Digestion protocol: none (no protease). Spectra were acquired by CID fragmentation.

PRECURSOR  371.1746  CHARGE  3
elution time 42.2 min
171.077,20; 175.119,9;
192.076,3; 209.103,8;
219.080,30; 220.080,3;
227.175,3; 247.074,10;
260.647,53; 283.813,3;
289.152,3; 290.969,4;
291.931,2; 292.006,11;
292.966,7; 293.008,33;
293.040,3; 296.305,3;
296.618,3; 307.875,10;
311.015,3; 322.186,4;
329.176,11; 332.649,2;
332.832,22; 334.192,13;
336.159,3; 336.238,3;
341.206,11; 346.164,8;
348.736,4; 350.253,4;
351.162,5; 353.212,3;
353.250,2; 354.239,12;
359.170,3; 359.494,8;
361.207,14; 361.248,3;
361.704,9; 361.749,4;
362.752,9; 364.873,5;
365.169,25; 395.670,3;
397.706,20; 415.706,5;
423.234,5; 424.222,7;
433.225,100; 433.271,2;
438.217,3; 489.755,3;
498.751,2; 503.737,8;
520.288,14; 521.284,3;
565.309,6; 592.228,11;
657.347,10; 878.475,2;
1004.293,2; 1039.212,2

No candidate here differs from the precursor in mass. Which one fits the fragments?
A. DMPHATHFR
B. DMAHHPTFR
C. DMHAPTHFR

Choose B, DMAHHPTFR. Match counts for b and y ions: 6 for A, 13 for B and 8 for C.

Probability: 99%
What each peak is: y7^2+ at 433.23 | y4^2+ at 260.65 | a2 at 219.08 | p-H2O^3+ at 365.17 | y8^3+ at 332.83 | y6^2+ at 397.71 | y4 at 520.29 | y5^2+ at 329.18 | b5 at 592.23 | y5 at 657.35 | b2 at 247.07 | y1 at 175.12 | int AH at 209.10 | int AHH at 346.16 | y7-H2O^2+ at 424.22 | y3 at 423.23 | y2 at 322.19 | b5^2+ at 296.62 | b7^2+ at 395.67 | y7^3+ at 289.15